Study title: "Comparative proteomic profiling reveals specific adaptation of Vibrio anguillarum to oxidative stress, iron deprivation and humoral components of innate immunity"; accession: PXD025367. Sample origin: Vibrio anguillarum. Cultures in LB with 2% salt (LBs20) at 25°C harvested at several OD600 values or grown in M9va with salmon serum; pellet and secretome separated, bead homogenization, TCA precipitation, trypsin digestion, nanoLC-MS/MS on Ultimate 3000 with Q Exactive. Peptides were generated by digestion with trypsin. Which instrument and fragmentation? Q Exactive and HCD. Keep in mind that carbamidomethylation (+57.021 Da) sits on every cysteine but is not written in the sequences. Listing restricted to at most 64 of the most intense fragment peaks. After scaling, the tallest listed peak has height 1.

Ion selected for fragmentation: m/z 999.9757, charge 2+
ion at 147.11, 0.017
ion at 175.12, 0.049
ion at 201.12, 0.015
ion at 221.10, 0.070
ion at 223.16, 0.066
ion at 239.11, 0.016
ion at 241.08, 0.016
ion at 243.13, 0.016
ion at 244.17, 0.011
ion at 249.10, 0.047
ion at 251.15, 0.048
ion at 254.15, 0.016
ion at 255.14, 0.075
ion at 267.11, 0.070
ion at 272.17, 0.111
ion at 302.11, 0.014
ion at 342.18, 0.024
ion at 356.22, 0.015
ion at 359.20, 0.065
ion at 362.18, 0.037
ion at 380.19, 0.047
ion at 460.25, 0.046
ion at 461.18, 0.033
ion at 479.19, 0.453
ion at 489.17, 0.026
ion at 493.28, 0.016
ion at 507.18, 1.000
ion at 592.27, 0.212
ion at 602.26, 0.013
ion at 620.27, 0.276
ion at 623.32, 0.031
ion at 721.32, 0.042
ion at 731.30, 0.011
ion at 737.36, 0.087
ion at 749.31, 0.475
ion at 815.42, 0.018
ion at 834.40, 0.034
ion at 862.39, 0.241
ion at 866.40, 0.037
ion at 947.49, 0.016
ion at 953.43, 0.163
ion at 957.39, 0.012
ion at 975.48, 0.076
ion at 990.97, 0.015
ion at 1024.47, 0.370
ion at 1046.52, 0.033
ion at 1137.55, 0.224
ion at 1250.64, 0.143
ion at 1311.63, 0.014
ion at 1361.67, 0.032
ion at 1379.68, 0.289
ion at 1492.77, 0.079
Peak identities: 507.18 (b4+); 749.31 (b6+); 479.19 (a4+); 1024.47 (y9+); 1379.68 (y12+); 620.27 (b5+); 862.39 (b7+); 1137.55 (y10+); 592.27 (a5+); 953.43 (y8+); 1250.64 (y11+); 272.17 (y2+); 737.36 (y6+); 1492.77 (y13+); 975.48 (b8+); 255.14 (y2-NH3+); 267.11 (int(EH)); 223.16 (int(HI-CO)); 359.20 (y3+); 175.12 (y1+); 251.15 (int(HI)); 380.19 (int(EHI)); 249.10 (int(EH-H2O)); 460.25 (y4+); 721.32 (a6+); 866.40 (y7+); 362.18 (int(EHI-H2O)); 834.40 (a7+); 1046.52 (b9+); 1361.67 (y12-H2O+); 623.32 (y5+); 489.17 (b4-H2O+); 342.18 (y3-NH3+); 815.42 (y14++); 493.28 (int(HIEL)); 241.08 (b2+); 243.13 (int(IE)); 947.49 (a8+); 239.11 (int(EH-CO)); 990.97 (precursor-H2O++); 356.22 (int(IEL)); 602.26 (b5-H2O+); 731.30 (b6-H2O+)
Shortlist:
1) (-17.03)-QEEHIELIASENYTSPR: high
Elemental formula: C86H131N23O32
Theoretical neutral mass: 1997.9330 Da
Precursor error: +1.9 ppm
Bond coverage: 15 of 16
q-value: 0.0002
Protein match: Serine hydroxymethyltransferase (glyA, A0ABD4QW97)
Protein's organism: Vibrio anguillarum
Observed mass: 1997.937 Da
Order taken from the database: Q1-E2